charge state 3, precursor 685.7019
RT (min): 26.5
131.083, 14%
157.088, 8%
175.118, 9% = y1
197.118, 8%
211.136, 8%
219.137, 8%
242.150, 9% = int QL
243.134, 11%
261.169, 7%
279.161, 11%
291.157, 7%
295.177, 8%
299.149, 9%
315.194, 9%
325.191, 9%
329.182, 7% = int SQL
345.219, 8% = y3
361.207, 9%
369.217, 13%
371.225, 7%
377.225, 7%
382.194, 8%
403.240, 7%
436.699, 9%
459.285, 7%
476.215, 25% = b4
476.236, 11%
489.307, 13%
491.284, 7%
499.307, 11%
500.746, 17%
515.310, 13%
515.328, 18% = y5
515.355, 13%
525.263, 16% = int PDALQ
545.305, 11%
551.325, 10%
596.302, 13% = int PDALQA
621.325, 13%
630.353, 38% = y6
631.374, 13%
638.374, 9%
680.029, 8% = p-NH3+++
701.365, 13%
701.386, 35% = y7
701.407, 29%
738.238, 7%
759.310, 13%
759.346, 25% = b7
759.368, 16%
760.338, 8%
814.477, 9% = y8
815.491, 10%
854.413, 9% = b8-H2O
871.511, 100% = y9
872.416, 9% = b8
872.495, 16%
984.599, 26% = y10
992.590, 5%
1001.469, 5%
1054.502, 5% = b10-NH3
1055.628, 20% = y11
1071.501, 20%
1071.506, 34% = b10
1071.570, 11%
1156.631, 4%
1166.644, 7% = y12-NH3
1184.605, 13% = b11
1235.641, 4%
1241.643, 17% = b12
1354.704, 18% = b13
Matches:
- M[+15.9949]SQLPDALQALGLADGLVAR [very high]
Mods: oxidation on M1
Chemical formula: C88H151N25O29S
Calculated monoisotopic mass: 2054.0830 Da
Mass error: +0.4 ppm
Intensity explained: 50%
Cleavages seen: 12 of 19
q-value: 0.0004

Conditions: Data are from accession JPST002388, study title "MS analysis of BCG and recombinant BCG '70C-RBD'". The sample: organism: Mycobacterium bovis BCG; medium: Sauton medium; extract: SDS-PAGE gel band, in-gel trypsin digest. Peptides were generated by digestion with trypsin. Mass spectrometer used: TripleTOF 5600.